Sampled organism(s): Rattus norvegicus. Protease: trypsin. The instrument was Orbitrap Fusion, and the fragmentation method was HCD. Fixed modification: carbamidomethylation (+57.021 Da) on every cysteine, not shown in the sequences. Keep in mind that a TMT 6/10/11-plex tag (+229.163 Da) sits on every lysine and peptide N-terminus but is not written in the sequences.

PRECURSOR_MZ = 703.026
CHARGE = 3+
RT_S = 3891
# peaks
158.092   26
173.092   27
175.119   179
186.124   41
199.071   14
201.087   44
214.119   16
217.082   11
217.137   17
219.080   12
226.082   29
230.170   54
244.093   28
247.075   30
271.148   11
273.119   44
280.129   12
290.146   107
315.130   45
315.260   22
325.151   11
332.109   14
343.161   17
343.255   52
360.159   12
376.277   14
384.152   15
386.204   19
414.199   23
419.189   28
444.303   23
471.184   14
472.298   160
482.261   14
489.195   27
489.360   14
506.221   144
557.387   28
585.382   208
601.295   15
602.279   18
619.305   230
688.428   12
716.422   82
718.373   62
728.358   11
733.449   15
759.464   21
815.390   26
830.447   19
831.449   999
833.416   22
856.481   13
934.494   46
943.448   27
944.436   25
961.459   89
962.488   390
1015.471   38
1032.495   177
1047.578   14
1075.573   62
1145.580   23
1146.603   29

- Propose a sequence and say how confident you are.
  1) LELMDMIAENVLSEDR | 0.99

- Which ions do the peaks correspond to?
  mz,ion
175.119,y1
290.146,y2
419.189,y3
506.221,y4
619.305,y5
718.373,y6
961.459,y8
1032.495,y9
1145.580,y10
343.255,b1
472.298,b2
585.382,b3
716.422,b4
831.449,b5
962.488,b6
1075.573,b7
1146.603,b8
158.092,y1-NH3
273.119,y2-NH3
489.195,y4-NH3
601.295,y5-H2O
602.279,y5-NH3
815.390,y7-NH3
943.448,y8-H2O
944.436,y8-NH3
1015.471,y9-NH3
315.260,a1
444.303,a2
557.387,a3
688.428,a4
934.494,a6
1047.578,a7
173.092,int(AE-CO)
186.124,int(NV-CO)
199.071,int(SE-H2O)
201.087,int(AE)
214.119,int(NV)
217.082,int(SE)
219.080,int(MD-CO)
226.082,int(EN-H2O)
244.093,int(EN)
247.075,int(MD)
315.130,int(AEN)
325.151,int(ENV-H2O)
332.109,int(SED)
343.161,int(ENV)
360.159,int(LMD)
414.199,int(AENV)
230.170,cleaved tag

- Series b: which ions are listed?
  b1, b2, b3, b4, b5, b6, b7 and b8.